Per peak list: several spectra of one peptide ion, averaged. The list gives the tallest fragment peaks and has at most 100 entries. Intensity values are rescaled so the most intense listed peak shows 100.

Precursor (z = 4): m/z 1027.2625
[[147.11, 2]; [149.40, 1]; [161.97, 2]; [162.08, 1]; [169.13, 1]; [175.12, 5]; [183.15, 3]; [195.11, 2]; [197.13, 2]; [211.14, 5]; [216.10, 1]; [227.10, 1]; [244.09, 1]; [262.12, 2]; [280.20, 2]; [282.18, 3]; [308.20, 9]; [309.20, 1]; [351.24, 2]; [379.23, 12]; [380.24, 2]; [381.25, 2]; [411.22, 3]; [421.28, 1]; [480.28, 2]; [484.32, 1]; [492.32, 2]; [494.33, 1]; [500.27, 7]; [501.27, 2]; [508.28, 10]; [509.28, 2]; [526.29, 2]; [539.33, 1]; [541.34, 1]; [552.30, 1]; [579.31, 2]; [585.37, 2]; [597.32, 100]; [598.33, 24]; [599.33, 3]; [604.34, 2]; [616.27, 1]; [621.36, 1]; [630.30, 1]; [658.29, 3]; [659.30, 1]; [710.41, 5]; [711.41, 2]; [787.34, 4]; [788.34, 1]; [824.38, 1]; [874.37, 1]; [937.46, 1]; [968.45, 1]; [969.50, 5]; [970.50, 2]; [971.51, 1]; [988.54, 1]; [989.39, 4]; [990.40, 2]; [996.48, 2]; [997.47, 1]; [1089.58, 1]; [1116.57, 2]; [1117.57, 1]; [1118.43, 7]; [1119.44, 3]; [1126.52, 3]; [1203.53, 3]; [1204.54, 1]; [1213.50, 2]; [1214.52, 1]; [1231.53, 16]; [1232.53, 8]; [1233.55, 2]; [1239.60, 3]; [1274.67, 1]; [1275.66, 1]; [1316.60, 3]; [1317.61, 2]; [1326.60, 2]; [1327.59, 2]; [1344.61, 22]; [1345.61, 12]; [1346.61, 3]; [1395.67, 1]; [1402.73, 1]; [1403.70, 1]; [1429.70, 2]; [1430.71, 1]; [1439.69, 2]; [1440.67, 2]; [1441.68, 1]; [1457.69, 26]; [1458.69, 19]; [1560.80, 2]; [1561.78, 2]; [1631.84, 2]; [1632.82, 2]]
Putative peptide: HDEHADVVM[Oxidation]M[Oxidation]TLELADGRIPVIAGTGANATAEAISLTQR - 90%
Mods: oxidation on M9 and oxidation on M10; Theoretical neutral mass: 4105.0208 Da; Intensity explained: 9%
Fragment assignments:
175.12 → y1
500.27 → y4-NH3
501.27 → y4-NH3 M+1
1344.61 → b25-NH3^2+
1560.80 → y16
1561.78 → y16 M+1

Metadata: Source organism: Escherichia coli. Fragmentation method: HCD. Fragment m/z values are accurate only to about 0.5.